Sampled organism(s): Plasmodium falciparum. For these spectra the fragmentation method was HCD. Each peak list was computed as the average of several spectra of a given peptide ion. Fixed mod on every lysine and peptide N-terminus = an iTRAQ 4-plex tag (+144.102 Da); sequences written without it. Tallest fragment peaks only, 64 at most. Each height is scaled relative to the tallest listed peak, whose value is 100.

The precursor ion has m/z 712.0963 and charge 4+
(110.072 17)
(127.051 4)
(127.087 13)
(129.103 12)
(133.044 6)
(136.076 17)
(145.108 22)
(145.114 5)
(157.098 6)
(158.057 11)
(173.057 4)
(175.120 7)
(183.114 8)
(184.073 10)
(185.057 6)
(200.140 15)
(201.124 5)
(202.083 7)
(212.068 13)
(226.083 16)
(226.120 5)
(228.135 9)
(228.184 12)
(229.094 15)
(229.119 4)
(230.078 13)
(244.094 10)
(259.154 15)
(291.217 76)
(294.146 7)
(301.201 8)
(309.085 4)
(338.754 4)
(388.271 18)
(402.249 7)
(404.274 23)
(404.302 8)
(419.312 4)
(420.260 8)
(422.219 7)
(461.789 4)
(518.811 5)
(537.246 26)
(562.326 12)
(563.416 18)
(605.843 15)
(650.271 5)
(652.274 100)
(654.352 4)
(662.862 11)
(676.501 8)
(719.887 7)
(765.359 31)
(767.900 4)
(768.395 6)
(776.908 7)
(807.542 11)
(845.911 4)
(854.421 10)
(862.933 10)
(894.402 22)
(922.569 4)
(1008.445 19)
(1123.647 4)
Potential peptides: {"NYDDIENLGDNNNSSNDMLKK": "99%"}
Modifications: only the fixed ones
Calculated mass: 2844.3561 Da
Bond coverage: 19 of 20
Order not fixed by the main ion series: G9-D10
Peaks accounted for:
(110.072 17) n/a
(127.051 4) n/a
(127.087 13) n/a
(129.103 12) n/a
(133.044 6) n/a
(136.076 17) immonium Y
(145.108 22) whole tag
(145.114 5) n/a
(157.098 6) n/a
(158.057 11) n/a
(173.057 4) internal GD
(175.120 7) n/a
(183.114 8) n/a
(184.073 10) internal NS-H2O
(185.057 6) n/a
(200.140 15) internal NL-CO
(201.124 5) internal DI-CO
(202.083 7) internal NS
(212.068 13) n/a
(226.083 16) internal EN-H2O
(226.120 5) n/a
(228.135 9) internal NL
(228.184 12) n/a
(229.094 15) internal NN
(229.119 4) internal DI
(230.078 13) internal DN
(244.094 10) internal EN
(259.154 15) b1+
(291.217 76) y1+
(294.146 7) n/a
(301.201 8) n/a
(309.085 4) n/a
(338.754 4) y3++
(388.271 18) n/a
(402.249 7) n/a
(404.274 23) y4++
(404.302 8) n/a
(419.312 4) n/a
(420.260 8) n/a
(422.219 7) b2+
(461.789 4) y5++
(518.811 5) y6++
(537.246 26) b3+
(562.326 12) y7++
(563.416 18) y2+
(605.843 15) y8++
(650.271 5) n/a
(652.274 100) b4+
(654.352 4) y9-NH3++
(662.862 11) y9++
(676.501 8) y3+
(719.887 7) y10++
(765.359 31) b5+
(767.900 4) y11-H2O++
(768.395 6) y11-NH3++
(776.908 7) y11++
(807.542 11) y4+
(845.911 4) n/a
(854.421 10) y13-NH3++
(862.933 10) y13++
(894.402 22) b6+
(922.569 4) y5+
(1008.445 19) b7+
(1123.647 4) y7+